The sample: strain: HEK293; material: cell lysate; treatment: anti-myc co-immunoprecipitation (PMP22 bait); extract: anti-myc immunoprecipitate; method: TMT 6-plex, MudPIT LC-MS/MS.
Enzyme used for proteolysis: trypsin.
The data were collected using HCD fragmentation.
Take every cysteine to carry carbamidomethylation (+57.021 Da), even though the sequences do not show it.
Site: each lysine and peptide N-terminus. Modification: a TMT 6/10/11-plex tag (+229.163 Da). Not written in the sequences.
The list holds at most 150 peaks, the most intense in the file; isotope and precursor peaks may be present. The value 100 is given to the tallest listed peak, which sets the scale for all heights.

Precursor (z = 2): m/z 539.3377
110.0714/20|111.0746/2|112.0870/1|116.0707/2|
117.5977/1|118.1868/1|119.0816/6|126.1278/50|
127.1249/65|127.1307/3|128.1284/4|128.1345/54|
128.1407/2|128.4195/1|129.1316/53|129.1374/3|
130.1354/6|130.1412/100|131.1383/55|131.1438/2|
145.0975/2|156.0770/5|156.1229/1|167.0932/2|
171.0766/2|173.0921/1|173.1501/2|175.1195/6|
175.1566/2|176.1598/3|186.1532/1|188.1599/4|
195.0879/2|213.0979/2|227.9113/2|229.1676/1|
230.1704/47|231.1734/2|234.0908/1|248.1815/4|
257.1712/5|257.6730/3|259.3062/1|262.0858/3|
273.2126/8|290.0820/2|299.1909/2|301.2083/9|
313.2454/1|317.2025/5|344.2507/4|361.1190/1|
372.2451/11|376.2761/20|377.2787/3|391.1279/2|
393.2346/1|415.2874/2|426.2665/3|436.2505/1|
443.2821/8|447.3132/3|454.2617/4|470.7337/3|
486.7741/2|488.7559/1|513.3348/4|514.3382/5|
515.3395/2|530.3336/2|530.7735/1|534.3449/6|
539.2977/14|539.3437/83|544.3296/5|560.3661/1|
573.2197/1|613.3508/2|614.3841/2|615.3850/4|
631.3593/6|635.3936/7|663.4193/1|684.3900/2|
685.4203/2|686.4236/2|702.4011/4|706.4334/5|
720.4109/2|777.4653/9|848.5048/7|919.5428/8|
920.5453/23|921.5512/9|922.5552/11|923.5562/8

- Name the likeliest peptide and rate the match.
  1) AAATSAK	99%

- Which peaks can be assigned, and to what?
  126.1278 reporter ion | 127.1249 reporter ion | 127.1307 reporter ion | 128.1284 reporter ion | 128.1345 reporter ion | 128.1407 reporter ion | 129.1316 reporter ion | 129.1374 reporter ion | 130.1354 reporter ion | 130.1412 reporter ion | 131.1383 reporter ion | 131.1438 reporter ion | 230.1704 intact tag | 231.1734 intact tag M+1 | 273.2126 a1 | 301.2083 b1 | 344.2507 a2 | 372.2451 b2 | 376.2761 y1 | 377.2787 y1 M+1 | 415.2874 a3 | 443.2821 b3 | 447.3132 y2 | 530.3336 p-H2O++ | 534.3449 y3 | 544.3296 b4 | 613.3508 b5-H2O | 631.3593 b5 | 635.3936 y4 | 684.3900 b6-H2O | 702.4011 b6 | 706.4334 y5 | 777.4653 y6

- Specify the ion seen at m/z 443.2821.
  The m/z 443.2821 peak is b3, meaning the first 3 residues (AAA), charge 1+.

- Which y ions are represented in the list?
  y1, y2, y3, y4, y5 and y6.